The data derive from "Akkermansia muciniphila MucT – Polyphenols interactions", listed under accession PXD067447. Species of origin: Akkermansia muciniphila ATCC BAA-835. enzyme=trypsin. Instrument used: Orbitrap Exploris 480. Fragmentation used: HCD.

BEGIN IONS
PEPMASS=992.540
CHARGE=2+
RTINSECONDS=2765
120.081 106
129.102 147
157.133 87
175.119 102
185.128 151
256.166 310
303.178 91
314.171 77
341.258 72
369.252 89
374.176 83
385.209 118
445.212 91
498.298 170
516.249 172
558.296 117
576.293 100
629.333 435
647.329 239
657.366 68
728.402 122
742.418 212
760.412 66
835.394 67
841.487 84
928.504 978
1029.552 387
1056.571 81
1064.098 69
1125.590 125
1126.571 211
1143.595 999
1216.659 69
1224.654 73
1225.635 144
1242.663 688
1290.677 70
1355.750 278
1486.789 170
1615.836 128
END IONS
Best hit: ALAIEMLVNTPAIANC(pam)IR - leaning
Peak assignments:
| m/z | ion |
|---|---|
| 1143.595 | y(10) |
| 928.504 | y(8) |
| 1242.663 | y(11) |
| 629.333 | b(6) |
| 1029.552 | y(9) |
| 256.166 | b(3) |
| 1355.750 | y(12) |
| 647.329 | y(5) |
| 742.418 | b(7) |
| 1126.571 | y(10)-NH3 |
| 1486.789 | y(13) |
| 498.298 | b(5) |
| 185.128 | b(2) |
| 1225.635 | y(11)-NH3 |
| 1615.836 | y(14) |
| 1125.590 | y(10)-H2O |
| 175.119 | y(1) |
| 576.293 | y(4) |
| 445.212 | internal AIEM |
| 369.252 | b(4) |
| 157.133 | a(2) |
| 841.487 | b(8) |
| 374.176 | internal IEM |
| 1056.571 | b(10) |
| 314.171 | internal AIE |
| 341.258 | a(4) |
| 760.412 | y(6) |